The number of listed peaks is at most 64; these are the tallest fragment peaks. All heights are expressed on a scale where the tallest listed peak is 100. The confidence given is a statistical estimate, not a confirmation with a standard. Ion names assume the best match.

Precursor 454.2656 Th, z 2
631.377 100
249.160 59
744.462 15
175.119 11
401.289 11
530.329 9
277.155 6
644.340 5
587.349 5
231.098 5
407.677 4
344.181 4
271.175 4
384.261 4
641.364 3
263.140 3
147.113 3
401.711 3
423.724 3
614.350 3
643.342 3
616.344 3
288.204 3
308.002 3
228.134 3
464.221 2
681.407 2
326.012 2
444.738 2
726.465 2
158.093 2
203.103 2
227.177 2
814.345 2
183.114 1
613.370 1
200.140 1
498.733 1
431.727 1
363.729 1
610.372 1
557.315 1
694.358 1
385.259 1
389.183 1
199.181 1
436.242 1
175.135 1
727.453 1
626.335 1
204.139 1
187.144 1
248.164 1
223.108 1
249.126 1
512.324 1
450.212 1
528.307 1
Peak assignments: 631.377 -> y5, 249.160 -> a2, 744.462 -> y6, 175.119 -> y1, 401.289 -> y3, 530.329 -> y4, 277.155 -> b2, 231.098 -> TE internal, 344.181 -> ITE internal, 271.175 -> y2-NH3, 384.261 -> y3-NH3, 614.350 -> y5-NH3, 288.204 -> y2, 158.093 -> y1-NH3, 203.103 -> TE-CO internal, 227.177 -> LL internal, 613.370 -> y5-H2O, 363.729 -> y6-H2O(2+), 199.181 -> LL-CO internal, 512.324 -> y4-H2O
Peptide call: YITELLR 0.99
PTMs: none | Molecular formula: C42H70N10O12 | Matched intensity: 75% | Backbone bonds with an ion: 6 of 6 | Protein's organism: Mus musculus | Neutral mass: 906.517 Da

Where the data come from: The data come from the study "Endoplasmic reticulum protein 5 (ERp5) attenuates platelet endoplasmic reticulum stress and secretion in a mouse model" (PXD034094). Material from Mus musculus was analysed. Digestion: trypsin. Acquisition: HCD on Q Exactive HF.